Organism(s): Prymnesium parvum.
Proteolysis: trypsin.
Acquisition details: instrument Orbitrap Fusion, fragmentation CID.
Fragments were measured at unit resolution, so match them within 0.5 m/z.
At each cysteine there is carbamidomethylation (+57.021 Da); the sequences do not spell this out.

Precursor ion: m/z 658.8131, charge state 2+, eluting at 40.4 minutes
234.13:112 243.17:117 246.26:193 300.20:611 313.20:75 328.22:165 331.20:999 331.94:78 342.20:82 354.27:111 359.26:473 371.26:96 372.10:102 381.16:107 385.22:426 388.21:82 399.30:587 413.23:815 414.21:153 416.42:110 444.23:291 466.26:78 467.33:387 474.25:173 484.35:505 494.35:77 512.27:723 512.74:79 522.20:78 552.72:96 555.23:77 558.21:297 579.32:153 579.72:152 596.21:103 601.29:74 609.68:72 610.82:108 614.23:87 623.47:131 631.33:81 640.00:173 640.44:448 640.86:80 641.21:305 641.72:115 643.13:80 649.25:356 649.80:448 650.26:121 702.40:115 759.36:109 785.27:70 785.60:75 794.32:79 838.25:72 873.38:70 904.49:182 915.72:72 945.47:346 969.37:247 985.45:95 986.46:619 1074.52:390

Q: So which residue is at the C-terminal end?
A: Lysine, symbol K.

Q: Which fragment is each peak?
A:
234.13	y2 +SK
331.20	y3 +P
444.23	y4 +L
558.21	y5 +N
945.47	y8 +CQV
1074.52	y9 +E
243.17	b3 +NGA
372.10	b4 +E
759.36	b7 +CQV
873.38	b8 +N
986.46	b9 +L
313.20	y3-H2O
354.27	b4-H2O
643.13	b6-NH3
969.37	b9-NH3
649.80	precursor-H2O++

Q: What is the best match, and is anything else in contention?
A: NGAECQVNLPSK
Chance of being right: 0.99

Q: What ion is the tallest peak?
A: The ion at m/z 331.20 is y3, corresponding to the last 3 residues (PSK), charge 1+.

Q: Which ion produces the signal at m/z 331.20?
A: The ion y3 accounts for m/z 331.20: the last 3 residues (PSK), charge 1+.

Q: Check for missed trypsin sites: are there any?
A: None.